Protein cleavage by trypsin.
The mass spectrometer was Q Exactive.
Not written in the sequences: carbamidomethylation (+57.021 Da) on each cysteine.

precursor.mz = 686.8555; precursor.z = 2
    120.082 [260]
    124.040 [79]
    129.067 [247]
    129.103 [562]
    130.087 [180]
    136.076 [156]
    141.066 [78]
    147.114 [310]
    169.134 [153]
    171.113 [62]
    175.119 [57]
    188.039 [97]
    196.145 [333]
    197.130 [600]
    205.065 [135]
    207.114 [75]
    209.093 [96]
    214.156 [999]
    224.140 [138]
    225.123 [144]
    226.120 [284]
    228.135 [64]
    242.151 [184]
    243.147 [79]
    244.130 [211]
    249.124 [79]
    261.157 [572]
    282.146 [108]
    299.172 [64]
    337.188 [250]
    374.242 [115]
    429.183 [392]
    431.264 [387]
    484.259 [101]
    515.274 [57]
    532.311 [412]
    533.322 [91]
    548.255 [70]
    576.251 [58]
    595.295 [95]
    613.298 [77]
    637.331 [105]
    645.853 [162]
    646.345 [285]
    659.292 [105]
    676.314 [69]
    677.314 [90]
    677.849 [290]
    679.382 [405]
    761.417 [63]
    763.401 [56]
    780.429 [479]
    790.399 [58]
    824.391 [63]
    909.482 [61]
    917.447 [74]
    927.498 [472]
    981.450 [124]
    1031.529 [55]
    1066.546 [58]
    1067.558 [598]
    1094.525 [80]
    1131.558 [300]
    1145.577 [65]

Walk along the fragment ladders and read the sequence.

The precursor at m/z 686.8555 with charge 2+ has a neutral mass of 1371.696 Da.

Reading from the C-terminal end, the y series starts at water plus a proton (19.018):
y1 147.114: +128.096 = K
y2 261.157: +114.043 = N
y3 374.242: +113.085 = L/I
y4 431.264: +57.022 = G
y5 532.311: +101.047 = T
y6 679.382: +147.071 = F
y7 780.429: +101.047 = T
y8 927.498: +147.069 = F
y10 1131.558: +204.060 = possibly G + M(+15.99) (order not shown)
Remaining mass between the last y ion and MH+: 241.15 = possibly L/I + Q (order not shown)

Reading the b ions from the N-terminus, with a proton (1.007) as the start:
b2 242.151: +241.144 = possibly L/I + Q (order not shown)
b3 299.172: +57.021 = G

From b 299.172, y 927.498 and the neutral mass: 147.04 = M(+15.99)

What the steps support is [241.144]GM[Oxidation]FTFTGLNK; they leave the rest open. I and L are not distinguished.

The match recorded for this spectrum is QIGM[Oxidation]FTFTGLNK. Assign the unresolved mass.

241.144: QI, 241.143 by calculation
The whole peptide comes to 1371.686 Da, against 1371.696 measured.

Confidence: 0.99
Explained peaks: [(120.082, "immonium F"), (129.103, "y1-H2O"), (130.087, "y1-NH3"), (147.114, "y1"), (171.113, "IG internal"), (205.065, "GM[Oxidation] internal"), (214.156, "a2"), (224.140, "b2-H2O"), (225.123, "b2-NH3"), (228.135, "LN internal"), (242.151, "b2"), (243.147, "y2-H2O"), (244.130, "y2-NH3"), (249.124, "FT internal"), (261.157, "y2"), (282.146, "b3-NH3"), (299.172, "b3"), (374.242, "y3"), (429.183, "b4-NH3"), (431.264, "y4"), (532.311, "y5"), (576.251, "b5-NH3"), (676.314, "b6-H2O"), (677.849, "prec-H2O^2"), (679.382, "y6"), (763.401, "y7-NH3"), (780.429, "y7"), (909.482, "y8-H2O"), (927.498, "y8"), (981.450, "b9-H2O"), (1067.558, "y10-CH4SO"), (1131.558, "y10")]